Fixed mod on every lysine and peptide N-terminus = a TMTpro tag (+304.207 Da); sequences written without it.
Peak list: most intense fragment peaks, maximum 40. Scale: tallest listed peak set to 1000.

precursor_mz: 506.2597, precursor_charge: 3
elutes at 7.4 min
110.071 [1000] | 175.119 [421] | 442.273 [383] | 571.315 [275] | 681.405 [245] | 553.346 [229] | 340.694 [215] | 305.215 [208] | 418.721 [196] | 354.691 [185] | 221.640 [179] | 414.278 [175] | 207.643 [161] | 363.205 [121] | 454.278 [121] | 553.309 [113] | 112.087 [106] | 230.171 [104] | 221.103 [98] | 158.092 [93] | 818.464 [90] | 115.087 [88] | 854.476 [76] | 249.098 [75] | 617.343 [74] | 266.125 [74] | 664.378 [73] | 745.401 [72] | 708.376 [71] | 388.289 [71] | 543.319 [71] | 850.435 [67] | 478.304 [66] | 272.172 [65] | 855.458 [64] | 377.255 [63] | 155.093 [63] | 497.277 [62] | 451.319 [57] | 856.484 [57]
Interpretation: HEHQVM[Oxidation]LM[Oxidation]R
How sure: 99%
Chemical formula: C57[13C]7H106N18[15N]2O18S2; Precursor error: -2.5 ppm; Matched intensity: 61%; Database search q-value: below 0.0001; Protein: Non-POU domain-containing octamer-binding protein (NONO, Q15233); Residues: 305-313; Organism: Homo sapiens; Precursor neutral mass: 1515.757 Da; Order taken from the database: V5-M8
Labelled peaks:
110.071 [1000] imm(H) | 175.119 [421] y1 | 442.273 [383] b1 | 571.315 [275] b2 | 681.405 [245] unknown | 553.346 [229] unknown | 340.694 [215] unknown | 305.215 [208] cleaved tag | 418.721 [196] b4^2 | 354.691 [185] b3^2 | 221.640 [179] b1^2 | 414.278 [175] a1 | 207.643 [161] unknown | 363.205 [121] unknown | 454.278 [121] unknown | 553.309 [113] b2-H2O | 112.087 [106] imm(R-NH3) | 230.171 [104] unknown | 221.103 [98] unknown | 158.092 [93] y1-NH3 | 818.464 [90] unknown | 115.087 [88] unknown | 854.476 [76] unknown | 249.098 [75] unknown | 617.343 [74] y5-CH4SO | 266.125 [74] internal-HQ | 664.378 [73] unknown | 745.401 [72] y6-CH4SO | 708.376 [71] b3 | 388.289 [71] unknown | 543.319 [71] a2 | 850.435 [67] unknown | 478.304 [66] unknown | 272.172 [65] unknown | 855.458 [64] unknown | 377.255 [63] unknown | 155.093 [63] unknown | 497.277 [62] unknown | 451.319 [57] unknown | 856.484 [57] unknown

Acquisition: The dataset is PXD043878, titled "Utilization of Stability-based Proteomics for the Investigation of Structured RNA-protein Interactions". Sample: Homo sapiens. LNCaP nuclear lysates treated with RNA ligands; SPROX, TPP or triple helix pulldown; iFASP digestion, TMT 16-plex labelling, offline C18 cleanup; LC-MS/MS on Orbitrap Exploris 480. The sample: strain: LNCaP; material: nuclear lysate. The proteins had been digested by trypsin. Run on Orbitrap Exploris 480, fragmented with HCD.